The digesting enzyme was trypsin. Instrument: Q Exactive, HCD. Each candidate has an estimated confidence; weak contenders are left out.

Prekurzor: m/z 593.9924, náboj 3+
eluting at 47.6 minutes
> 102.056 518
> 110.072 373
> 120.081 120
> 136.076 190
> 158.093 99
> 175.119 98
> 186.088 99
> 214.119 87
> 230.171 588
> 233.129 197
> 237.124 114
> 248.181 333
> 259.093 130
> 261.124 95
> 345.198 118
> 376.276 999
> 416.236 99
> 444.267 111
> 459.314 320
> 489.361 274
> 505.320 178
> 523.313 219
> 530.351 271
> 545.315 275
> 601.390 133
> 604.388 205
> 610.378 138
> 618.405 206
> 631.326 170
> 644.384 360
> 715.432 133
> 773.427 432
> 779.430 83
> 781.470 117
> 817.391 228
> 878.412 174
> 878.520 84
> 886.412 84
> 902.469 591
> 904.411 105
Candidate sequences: {"[TMT6plex]-DVTVEEVNAAM[Oxidation]K[TMT6plex]": "99%"}
Mods: a TMT 6/10/11-plex tag on the N-terminus, oxidation on M11 and a TMT 6/10/11-plex tag on K12 | Precursor error: +3.6 ppm | Share of listed intensity explained: 56% | Bonds covered: 9 of 11 | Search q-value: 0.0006 | Residues the ladder does not order: N8-A10
Peak assignments: y1 376.28, b6 902.47, cleaved tag 230.17, immonium E 102.06, b5 773.43, b4 644.38, y2-CH4SO 459.31, b3 545.32, y3-CH4SO 530.35, y2 523.31, y4-CH4SO 601.39, y5-CH4SO 715.43, b1 345.20, b2 444.27, y5 779.43
Probable second peptide in the scan: [TMT6plex]-ADTNADSPYELK[TMT6plex] (3+), giving b2 416.24, y2 489.36, y3 618.41, b4 631.33, y4 781.47, b6 817.39, y5 878.52